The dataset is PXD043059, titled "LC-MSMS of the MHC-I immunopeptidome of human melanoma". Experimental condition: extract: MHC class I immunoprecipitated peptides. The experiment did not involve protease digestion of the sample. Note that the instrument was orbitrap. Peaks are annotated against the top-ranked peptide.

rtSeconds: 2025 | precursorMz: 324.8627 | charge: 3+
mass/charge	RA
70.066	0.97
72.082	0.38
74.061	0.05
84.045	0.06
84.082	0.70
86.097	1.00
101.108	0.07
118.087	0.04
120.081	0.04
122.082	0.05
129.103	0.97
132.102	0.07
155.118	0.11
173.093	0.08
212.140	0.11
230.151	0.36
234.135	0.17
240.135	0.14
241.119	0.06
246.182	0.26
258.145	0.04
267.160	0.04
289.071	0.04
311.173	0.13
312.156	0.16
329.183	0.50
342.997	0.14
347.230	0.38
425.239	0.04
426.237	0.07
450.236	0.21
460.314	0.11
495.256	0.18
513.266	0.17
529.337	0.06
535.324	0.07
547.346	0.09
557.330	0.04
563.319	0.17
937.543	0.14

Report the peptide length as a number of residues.
Its length is 9 residues.

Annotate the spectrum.
118.087 → y1
246.182 → y2
347.230 → y3
460.314 → y4
547.346 → y5
258.145 → b2
329.183 → b3
426.237 → b4
513.266 → b5
529.337 → y5-H2O
240.135 → b2-H2O
241.119 → b2-NH3
311.173 → b3-H2O
312.156 → b3-NH3
495.256 → b5-H2O
101.108 → a1
230.151 → a2
70.066 → Imm-P
72.082 → Imm-V
74.061 → Imm-T
84.045 → Imm-E-H2O
84.082 → Imm-K-NH3
86.097 → Imm-L/I

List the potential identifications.
KEAPSLTKV
Conf.: very strong, 99%